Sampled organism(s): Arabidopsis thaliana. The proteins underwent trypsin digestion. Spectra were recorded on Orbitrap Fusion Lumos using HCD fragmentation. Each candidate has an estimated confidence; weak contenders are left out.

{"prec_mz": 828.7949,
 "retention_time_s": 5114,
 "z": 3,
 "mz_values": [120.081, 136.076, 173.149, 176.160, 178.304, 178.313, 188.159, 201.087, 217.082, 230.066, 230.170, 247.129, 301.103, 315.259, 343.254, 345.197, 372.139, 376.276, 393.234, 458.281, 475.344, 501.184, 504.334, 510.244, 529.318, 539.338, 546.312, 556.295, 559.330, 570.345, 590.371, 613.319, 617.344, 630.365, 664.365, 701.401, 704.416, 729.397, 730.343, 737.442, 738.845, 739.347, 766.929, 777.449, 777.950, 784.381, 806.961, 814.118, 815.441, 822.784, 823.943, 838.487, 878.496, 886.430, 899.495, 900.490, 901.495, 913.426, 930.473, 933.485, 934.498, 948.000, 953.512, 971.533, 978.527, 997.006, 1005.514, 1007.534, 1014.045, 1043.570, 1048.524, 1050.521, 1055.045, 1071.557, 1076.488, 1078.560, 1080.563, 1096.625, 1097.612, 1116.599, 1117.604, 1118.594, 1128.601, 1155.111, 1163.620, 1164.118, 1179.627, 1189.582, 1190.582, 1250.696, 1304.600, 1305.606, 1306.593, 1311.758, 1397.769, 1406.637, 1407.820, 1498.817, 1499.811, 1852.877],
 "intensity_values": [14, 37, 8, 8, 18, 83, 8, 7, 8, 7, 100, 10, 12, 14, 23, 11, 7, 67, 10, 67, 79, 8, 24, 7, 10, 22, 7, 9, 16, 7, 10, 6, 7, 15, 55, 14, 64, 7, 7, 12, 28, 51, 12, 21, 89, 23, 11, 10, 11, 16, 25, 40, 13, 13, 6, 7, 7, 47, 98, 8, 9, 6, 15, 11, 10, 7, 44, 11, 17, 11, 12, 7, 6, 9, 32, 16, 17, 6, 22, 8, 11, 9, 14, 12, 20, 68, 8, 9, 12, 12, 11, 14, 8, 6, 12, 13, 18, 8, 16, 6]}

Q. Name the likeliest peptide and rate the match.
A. (+229.16)-LDATANDFPK(+229.16)DTFDVK(+229.16)
Assignment confidence: confident, 99%

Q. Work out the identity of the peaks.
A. immonium F at 120.081, intact tag at 230.170, a1 at 315.259, b1 at 343.254, y1 at 376.276, b2 at 458.281, y2 at 475.344, b3 at 529.318, int(PK(+229.16)D) at 570.345, y3 at 590.371, b4 at 630.365, b5 at 701.401, y8++ at 704.416, y4 at 737.442, y9++ at 777.950, b6 at 815.441, prec-H2O+++ at 822.784, b11++ at 823.943, y5 at 838.487, b7 at 930.473, int(PK(+229.16)DTFD) at 933.485, b13++ at 948.000, y6 at 953.512, y13++ at 978.527, b14-NH3++ at 997.006, b14++ at 1005.514, y14++ at 1014.045, b15++ at 1055.045, y15++ at 1071.557, y8 at 1407.820

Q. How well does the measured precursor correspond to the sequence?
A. Using the theoretical m/z of 828.7912, one obtains an error of +4.5 ppm.

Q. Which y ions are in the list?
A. y1, y2, y3, y4, y5, y6, y8, y9, y13, y14 and y15.

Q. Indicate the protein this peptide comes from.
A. Protein disulfide isomerase-like 1-1 (PDIL1-1, Q9XI01), residues 432 to 447; number of other genes with the same peptide: 3.

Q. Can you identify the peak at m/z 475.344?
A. m/z 475.344 corresponds to y2, i.e. the last 2 residues (VK), charge 1+.